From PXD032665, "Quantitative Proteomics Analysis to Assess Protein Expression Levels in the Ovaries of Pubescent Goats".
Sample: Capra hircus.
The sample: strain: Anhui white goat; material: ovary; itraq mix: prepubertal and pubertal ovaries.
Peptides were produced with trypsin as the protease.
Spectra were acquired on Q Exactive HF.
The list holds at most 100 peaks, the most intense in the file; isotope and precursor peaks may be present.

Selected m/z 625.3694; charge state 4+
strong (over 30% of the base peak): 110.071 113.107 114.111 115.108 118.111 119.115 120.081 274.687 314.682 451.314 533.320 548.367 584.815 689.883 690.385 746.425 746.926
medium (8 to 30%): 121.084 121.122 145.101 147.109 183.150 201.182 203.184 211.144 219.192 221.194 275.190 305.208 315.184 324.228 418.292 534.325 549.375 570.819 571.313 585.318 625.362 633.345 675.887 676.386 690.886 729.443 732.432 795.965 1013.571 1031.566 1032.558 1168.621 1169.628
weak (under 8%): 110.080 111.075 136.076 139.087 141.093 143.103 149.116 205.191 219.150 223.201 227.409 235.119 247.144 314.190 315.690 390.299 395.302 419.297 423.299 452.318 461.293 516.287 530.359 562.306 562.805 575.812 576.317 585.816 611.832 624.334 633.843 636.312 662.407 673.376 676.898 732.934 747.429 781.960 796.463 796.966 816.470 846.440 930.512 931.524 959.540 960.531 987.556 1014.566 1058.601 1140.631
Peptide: [+304.2054]-IDPVSNTHPLLVFVNPK[+304.2054] (confidence 99%)
PTMs: an iTRAQ 8-plex tag on the N-terminus and an iTRAQ 8-plex tag on K17 | Molecular formula: C102[13C]14H188N28[15N]2O30 | Precursor error: -1.3 ppm | Bonds covered: 14 of 16 | Source protein: Diacylglycerol kinase (DGKA, A0A8C2N706) | Location: 479-495 | Species: Capra hircus | Stretches of unproven order: P3-V4, F13-V14
Interpreted peaks: H immonium 110.071; H immonium isotope 111.075; tag reporter 113.107; tag reporter 114.111; tag reporter 115.108; tag reporter 118.111; tag reporter 119.115; tag reporter 121.122; PL-CO internal 183.150; PL internal 211.144; VF-CO internal 219.150; HP internal 235.119; VF internal 247.144; y2^2+ 274.687; y2^2+ isotope 275.190; cleaved tag 305.208; PLL internal 324.228; a1 390.299; b1 418.292; b1 isotope 419.297; y1 451.314; y1 isotope 452.318; y2-H2O 530.359; b2 533.320; b2 isotope 534.325; y2 548.367; y2 isotope 549.375; b8-H2O^2+ 575.812; b8-H2O^2+ isotope 576.317; b8^2+ 584.815; b8^2+ isotope 585.318; b8^2+ 2nd isotope 585.816; b9^2+ 633.345; b9^2+ isotope 633.843; y3 662.407; b10^2+ 689.883; b10^2+ isotope 690.385; b10^2+ 2nd isotope 690.886; b4 729.443; b11^2+ 746.425; b11^2+ isotope 746.926; b11^2+ 2nd isotope 747.429; b12^2+ 795.965; b12^2+ isotope 796.463; b12^2+ 2nd isotope 796.966; b5 816.470; b6 930.512; b7 1031.566; a8 1140.631; b8 1168.621; b8 isotope 1169.628